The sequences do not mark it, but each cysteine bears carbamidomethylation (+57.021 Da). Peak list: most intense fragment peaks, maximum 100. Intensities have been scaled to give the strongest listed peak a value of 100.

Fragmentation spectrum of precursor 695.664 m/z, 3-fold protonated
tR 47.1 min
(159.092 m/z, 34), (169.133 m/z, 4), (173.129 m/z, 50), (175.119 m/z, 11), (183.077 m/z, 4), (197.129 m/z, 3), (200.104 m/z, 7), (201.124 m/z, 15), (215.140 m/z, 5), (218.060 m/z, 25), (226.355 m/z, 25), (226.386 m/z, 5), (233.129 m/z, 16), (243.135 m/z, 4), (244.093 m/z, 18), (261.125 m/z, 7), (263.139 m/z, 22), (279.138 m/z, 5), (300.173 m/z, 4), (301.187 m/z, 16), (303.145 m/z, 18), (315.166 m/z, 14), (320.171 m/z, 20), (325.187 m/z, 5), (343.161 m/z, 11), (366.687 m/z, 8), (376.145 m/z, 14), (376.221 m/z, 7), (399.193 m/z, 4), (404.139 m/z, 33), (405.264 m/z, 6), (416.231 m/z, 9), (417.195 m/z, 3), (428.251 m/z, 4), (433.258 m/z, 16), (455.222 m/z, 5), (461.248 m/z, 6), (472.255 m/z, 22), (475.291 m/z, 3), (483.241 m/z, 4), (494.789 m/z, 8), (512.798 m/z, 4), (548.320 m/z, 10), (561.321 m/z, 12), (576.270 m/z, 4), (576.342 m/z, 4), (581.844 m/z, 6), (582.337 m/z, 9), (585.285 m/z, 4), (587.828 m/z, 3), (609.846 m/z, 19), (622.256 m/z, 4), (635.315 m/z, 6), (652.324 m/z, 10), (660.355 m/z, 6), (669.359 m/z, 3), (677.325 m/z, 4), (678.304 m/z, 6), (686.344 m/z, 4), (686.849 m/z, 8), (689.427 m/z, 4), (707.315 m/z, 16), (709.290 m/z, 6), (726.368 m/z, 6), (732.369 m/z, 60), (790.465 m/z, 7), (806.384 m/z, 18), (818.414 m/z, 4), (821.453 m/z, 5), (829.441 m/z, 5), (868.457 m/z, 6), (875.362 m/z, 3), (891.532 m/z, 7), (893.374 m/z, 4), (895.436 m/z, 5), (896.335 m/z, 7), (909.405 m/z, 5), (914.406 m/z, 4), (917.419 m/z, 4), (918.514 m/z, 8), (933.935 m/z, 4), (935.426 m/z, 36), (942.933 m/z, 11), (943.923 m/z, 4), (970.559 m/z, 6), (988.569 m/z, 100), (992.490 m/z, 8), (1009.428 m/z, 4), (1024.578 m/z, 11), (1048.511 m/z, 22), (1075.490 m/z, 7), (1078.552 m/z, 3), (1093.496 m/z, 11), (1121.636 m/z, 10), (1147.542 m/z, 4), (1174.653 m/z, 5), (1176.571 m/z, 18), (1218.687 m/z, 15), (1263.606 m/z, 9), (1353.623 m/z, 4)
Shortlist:
1) SLSYSFHSPSPYPYPAER | secure
Modifications: none | Theoretical neutral mass: 2083.9640 Da | Cleavages seen: 9 of 17 | Source protein: Tyrosine-protein phosphatase non-receptor type 21 (PTPN21, Q16825) | Protein positions: 513-530 | Precursor neutral mass: 2083.970 Da | Termini: one end was not made by the enzyme
Peak annotations: 173.129 a2 | 175.119 y1 | 201.124 b2 | 366.687 y6++ | 455.222 y4-NH3 | 472.255 y4 | 635.315 y5 | 732.369 y6 | 895.436 y7 | 909.405 b8 | 933.935 y16-H2O++ | 942.933 y16++ | 992.490 y8 | 1075.490 b10-H2O | 1093.496 b10 | 1176.571 y10 | 1263.606 y11 | 1353.623 b12

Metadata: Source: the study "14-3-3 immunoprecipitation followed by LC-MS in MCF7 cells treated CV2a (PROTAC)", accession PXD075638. Taxonomy: Homo sapiens. Sample conditions: strain: MCF7; material: cells; extract: pan-14-3-3 immunoprecipitation. Protein cleavage by trypsin. Instrument used: Orbitrap Exploris 480. Fragmentation used: HCD.